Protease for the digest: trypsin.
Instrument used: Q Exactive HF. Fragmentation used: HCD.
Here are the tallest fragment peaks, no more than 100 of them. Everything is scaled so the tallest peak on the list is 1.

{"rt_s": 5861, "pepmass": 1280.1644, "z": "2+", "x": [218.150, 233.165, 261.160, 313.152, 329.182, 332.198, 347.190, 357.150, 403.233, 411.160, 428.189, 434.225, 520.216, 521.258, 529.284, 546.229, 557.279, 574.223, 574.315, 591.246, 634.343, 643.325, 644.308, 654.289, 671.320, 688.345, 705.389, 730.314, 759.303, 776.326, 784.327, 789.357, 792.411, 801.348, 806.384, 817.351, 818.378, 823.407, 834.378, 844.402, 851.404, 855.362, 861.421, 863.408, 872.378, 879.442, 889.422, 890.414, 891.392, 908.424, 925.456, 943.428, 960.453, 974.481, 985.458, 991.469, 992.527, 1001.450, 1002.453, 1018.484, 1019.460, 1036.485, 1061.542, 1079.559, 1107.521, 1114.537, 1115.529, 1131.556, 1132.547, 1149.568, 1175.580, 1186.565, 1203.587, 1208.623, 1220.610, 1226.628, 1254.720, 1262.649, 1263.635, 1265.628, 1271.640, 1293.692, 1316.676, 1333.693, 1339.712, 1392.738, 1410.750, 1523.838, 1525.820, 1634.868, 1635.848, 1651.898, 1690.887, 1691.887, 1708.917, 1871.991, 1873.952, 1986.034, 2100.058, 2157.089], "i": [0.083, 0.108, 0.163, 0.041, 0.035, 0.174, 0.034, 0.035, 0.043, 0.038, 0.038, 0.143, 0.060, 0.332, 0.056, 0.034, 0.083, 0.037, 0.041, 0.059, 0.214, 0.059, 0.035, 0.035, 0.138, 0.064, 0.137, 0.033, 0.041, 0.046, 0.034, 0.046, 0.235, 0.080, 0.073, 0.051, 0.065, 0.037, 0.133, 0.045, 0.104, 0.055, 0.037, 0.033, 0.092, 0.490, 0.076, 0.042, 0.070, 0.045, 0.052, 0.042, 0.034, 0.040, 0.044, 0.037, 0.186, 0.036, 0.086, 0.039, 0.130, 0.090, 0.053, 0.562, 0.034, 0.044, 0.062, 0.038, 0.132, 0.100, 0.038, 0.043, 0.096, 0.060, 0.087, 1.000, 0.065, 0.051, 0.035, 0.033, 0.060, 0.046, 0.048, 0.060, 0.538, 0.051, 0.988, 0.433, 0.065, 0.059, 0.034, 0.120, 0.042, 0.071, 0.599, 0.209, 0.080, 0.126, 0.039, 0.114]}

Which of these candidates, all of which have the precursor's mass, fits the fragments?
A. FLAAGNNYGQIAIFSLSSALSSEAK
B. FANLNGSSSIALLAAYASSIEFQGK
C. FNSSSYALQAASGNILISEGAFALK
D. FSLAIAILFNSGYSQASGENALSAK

Choice A (FLAAGNNYGQIAIFSLSSALSSEAK).

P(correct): 99%
Annotation:
218.150  y2
233.165  a2
261.160  b2
329.182  y3-18
332.198  b3
347.190  y3
357.150  internal AGNN
403.233  b4
434.225  y4
521.258  y5
557.279  b6-17
634.343  y6
671.320  b7-17
688.345  b7
792.411  y8
823.407  a8
834.378  b8-17
851.404  b8
879.442  y9
890.414  b9-18
891.392  b9-17
908.424  b9
992.527  y10
1018.484  b10-18
1019.460  b10-17
1036.485  b10
1061.542  y11-18
1079.559  y11
1131.556  b11-18
1132.547  b11-17
1149.568  b11
1203.587  b12-17
1208.623  y12-18
1220.610  b12
1226.628  y12
1271.640  prec-17^2
1316.676  b13-17
1333.693  b13
1339.712  y13
1392.738  y14-18
1410.750  y14
1523.838  y15
1634.868  y16-17
1651.898  y16
1690.887  y17-18
1691.887  y17-17
1708.917  y17
1871.991  y18
1986.034  y19
2100.058  y20
2157.089  y21